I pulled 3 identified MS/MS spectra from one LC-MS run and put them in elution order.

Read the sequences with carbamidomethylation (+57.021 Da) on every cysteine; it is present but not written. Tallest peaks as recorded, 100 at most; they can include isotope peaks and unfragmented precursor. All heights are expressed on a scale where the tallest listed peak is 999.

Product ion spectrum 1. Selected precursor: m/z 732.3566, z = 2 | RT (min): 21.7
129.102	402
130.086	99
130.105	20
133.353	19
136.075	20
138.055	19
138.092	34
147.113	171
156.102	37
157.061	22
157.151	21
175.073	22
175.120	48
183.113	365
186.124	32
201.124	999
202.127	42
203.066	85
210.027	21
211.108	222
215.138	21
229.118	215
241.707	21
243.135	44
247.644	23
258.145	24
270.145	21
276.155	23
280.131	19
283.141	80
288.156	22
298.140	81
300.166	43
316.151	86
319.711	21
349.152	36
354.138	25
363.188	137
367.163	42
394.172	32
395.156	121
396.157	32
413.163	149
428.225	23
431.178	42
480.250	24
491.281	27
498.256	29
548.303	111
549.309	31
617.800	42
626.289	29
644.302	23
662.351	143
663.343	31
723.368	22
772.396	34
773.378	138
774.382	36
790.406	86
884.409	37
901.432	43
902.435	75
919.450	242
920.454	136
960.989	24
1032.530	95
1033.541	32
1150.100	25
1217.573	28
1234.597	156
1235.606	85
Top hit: EVSDIEQNGKSEK selected as M+1
Certainty: 0.99
Theoretical neutral mass: 1461.6947 Da; Matched intensity: 77%; Precursor neutral mass: 1462.699 Da (M+1 peak)
Peak assignments:
129.102	y1-18
130.086	y1-17
130.105	y1-18 13C
147.113	y1
175.073	internal SD-28
186.124	internal GK
201.124	a2
202.127	a2 13C
203.066	internal SD
211.108	b2-18
215.138	internal IE-28
229.118	b2
243.135	internal IE
258.145	y2-18
276.155	y2
288.156	a3
298.140	b3-18
300.166	internal NGK
316.151	b3
363.188	y3
413.163	b4-18
428.225	internal QNGK
431.178	b4
491.281	y4
548.303	y5
549.309	y5 13C
617.800	y11^2+
662.351	y6
772.396	y7-18
773.378	y7-17
774.382	y7-17 13C
790.406	y7
901.432	y8-18
902.435	y8-17
919.450	y8
920.454	y8 13C
1032.530	y9
1033.541	y9 13C
1217.573	y11-17
1234.597	y11
1235.606	y11 13C

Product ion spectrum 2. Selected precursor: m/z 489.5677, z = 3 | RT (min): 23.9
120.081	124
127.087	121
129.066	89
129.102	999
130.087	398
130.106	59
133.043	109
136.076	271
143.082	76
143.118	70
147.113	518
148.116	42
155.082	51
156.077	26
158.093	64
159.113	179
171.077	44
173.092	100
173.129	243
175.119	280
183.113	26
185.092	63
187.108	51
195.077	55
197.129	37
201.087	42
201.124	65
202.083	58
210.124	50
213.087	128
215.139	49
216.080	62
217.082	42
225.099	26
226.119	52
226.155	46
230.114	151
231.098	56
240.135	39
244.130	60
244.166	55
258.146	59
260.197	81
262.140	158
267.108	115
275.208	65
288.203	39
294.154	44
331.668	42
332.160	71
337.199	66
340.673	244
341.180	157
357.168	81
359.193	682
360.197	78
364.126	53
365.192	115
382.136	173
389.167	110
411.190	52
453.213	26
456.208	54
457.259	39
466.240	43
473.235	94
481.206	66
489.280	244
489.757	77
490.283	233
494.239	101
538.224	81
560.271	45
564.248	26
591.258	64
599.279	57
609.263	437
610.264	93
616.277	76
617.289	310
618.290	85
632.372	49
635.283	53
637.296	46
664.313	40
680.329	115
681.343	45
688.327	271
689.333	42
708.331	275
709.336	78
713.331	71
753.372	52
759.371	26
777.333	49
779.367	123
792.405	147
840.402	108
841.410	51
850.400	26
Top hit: AGVHEDVAAGSNPDK
Certainty: 0.99
Theoretical neutral mass: 1465.6797 Da; Matched intensity: 53%; Precursor neutral mass: 1465.681 Da
Peak assignments:
129.066	b2
129.102	y1-18
130.087	y1-17
130.106	y1-18 13C
147.113	y1
148.116	y1 13C
210.124	b3-18
244.130	y2-18
262.140	y2
294.154	internal GVH
337.199	a4
341.180	y3-18
359.193	y3
360.197	y3 13C
364.126	internal HED-18
365.192	b4
382.136	internal HED
456.208	y4-17
466.240	a5
473.235	y4
481.206	internal VHED
494.239	b5
560.271	y5
591.258	b6-18
599.279	y6-18
609.263	b6
610.264	b6 13C
617.289	y6
618.290	y6 13C
688.327	y7
689.333	y7 13C
708.331	b7
709.336	b7 13C
759.371	y8
779.367	b8
850.400	b9

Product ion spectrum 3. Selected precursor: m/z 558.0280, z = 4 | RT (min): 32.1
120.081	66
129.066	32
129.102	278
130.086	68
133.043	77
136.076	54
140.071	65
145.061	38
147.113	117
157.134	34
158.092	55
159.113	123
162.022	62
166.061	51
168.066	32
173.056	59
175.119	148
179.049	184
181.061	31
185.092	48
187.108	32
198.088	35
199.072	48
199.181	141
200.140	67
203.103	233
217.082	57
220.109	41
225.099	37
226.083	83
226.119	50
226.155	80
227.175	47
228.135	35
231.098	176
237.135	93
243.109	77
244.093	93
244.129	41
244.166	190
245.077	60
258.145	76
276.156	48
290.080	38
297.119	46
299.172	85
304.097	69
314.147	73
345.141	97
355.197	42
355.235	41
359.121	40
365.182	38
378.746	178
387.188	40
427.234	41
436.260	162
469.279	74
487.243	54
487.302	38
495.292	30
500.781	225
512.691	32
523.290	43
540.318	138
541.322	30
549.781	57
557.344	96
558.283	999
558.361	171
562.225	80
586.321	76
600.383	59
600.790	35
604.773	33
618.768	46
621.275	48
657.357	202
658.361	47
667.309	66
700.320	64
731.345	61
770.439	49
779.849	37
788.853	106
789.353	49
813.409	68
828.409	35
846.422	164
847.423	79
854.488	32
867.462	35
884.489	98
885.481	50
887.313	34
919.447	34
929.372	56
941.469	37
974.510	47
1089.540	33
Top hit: LIQNAIN[Deamidated]GADEDKPKSEEEK
Certainty: 0.90
Theoretical neutral mass: 2228.0808 Da; Matched intensity: 31%; Precursor neutral mass: 2228.083 Da
Peak assignments:
129.102	y1-18
130.086	y1-17
147.113	y1
199.181	a2
203.103	y3^2+
227.175	b2
244.093	internal N[Deamidated]GA
258.145	y2-18
276.156	y2
299.172	internal NAI
314.147	internal QNA
355.235	b3
359.121	internal N[Deamidated]GAD
387.188	y3-18
427.234	internal IQNA
469.279	b4
523.290	b5-17
540.318	b5
541.322	b5 13C
600.790	y10-18^2+
621.275	y5
667.309	y11^2+
700.320	internal PKSEEE
731.345	y13^2+
779.849	y14-18^2+
788.853	y14^2+
789.353	y14^2+ 13C
828.409	y7-18
846.422	y7
847.423	y7 13C
974.510	y8
1089.540	y9

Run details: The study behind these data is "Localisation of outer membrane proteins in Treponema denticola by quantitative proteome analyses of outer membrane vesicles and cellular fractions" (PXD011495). The sample is from Treponema denticola ATCC 35405. Recorded for this sample: strain: ATCC 35405. The protein sample was treated with trypsin for digestion. Acquired on Q Exactive with HCD.